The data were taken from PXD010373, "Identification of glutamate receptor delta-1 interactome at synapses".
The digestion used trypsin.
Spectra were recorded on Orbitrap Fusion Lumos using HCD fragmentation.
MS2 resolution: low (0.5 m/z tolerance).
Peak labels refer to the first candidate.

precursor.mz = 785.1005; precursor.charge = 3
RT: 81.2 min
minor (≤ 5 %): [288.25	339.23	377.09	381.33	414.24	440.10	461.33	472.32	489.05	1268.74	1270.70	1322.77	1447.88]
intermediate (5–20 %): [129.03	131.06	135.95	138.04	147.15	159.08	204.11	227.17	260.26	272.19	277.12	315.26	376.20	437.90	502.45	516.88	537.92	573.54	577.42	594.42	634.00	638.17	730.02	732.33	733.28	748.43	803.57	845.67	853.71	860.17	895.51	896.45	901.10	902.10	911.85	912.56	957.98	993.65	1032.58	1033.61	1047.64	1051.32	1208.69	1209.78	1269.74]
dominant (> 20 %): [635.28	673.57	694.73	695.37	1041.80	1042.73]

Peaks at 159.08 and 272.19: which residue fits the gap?
That is a gap of 113.11, so it matches leucine or isoleucine (L/I) (residue mass 113.08).

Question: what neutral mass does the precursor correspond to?
From (m/z − 1.00728) × 3 we get 2352.280 Da.

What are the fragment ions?
ion	m/z
y(1)	147.15
y(2)	260.26
y(5)	635.28
y(6)	748.43
y(10)	1208.69
y(15) 2+	901.10
y(16) 2+	957.98
y(18) 2+	1041.80
y(18) 3+	694.73
b(2)	159.08
b(3)	272.19
b(10)	1032.58
b(10) 2+	516.88
b(11) 2+	573.54
b(12) 2+	638.17
b(13) 2+	673.57
b(15) 2+	803.57
b(16) 2+	860.17
b(19) 2+	1047.64
y(1)-H2O	129.03
a(2)	131.06
y(12) 2+ or b(14) 2+	730.02
y(7) or b(9)	895.51
immonium Y	135.95
b(10) 13C	1033.61
y(10) 13C	1209.78

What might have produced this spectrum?
SALPALGREHLEALFLPYDLK (confidence 99%)

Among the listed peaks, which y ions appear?
y1, y2, y5, y6, y10, y15, y16 and y18.

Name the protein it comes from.
RNA cytidine acetyltransferase (Nat10, Q8K224), residues 803 to 823.